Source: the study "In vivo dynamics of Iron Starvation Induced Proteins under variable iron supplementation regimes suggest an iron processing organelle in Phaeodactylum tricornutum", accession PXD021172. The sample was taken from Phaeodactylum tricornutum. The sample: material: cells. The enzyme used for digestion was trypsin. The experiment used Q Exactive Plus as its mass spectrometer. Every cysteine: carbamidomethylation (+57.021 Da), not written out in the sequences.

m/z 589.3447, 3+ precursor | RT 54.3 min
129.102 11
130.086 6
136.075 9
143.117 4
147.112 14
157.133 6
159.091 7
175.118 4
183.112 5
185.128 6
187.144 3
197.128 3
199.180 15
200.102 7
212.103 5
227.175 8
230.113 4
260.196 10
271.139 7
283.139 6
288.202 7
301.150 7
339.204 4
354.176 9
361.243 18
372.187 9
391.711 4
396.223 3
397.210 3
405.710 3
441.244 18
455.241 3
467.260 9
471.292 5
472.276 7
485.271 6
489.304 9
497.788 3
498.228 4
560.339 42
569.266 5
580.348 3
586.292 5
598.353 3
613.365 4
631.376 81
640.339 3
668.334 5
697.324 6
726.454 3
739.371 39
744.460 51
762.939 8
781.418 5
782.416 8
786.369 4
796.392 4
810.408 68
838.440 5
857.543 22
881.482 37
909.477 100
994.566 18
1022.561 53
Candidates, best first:
1. AGLPREDAVLLAAQTLK - 0.99
Mods: none; Chemical formula: C78H136N22O24; Calculated mass: 1765.0098 Da; Intensity explained: 84%; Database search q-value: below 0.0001; Neutral mass: 1765.012 Da
Identified fragments: {"y1 +K": 147.112, "y2 +L": 260.196, "y3 +T": 361.243, "y4 +Q": 489.304, "y5 +A": 560.339, "y6 +A": 631.376, "y7 +L": 744.460, "y8 +L": 857.543, "y14^2": 762.939, "b4": 339.204, "b7 +RED": 739.371, "b8 +A": 810.408, "b8^2": 405.710, "b9 +V": 909.477, "b9^2": 455.241, "b10 +L": 1022.561, "y1-H2O": 129.102, "y1-NH3": 130.086, "y4-H2O": 471.292, "y4-NH3": 472.276, "y6-H2O": 613.365, "y7-H2O": 726.454, "a8": 782.416, "a9": 881.482, "a10": 994.566, "int. LA-CO": 157.133, "int. LA": 185.128, "int. LL-CO": 199.180, "int. AQ": 200.102, "int. QT-H2O": 212.103, "int. LL": 227.175, "int. QT": 230.113, "int. AAQ": 271.139, "int. AQT-H2O": 283.139, "int. AQT": 301.150, "int. AAQT": 372.187, "int. PRED": 498.228, "int. PREDA": 569.266, "int. PREDAV": 668.334}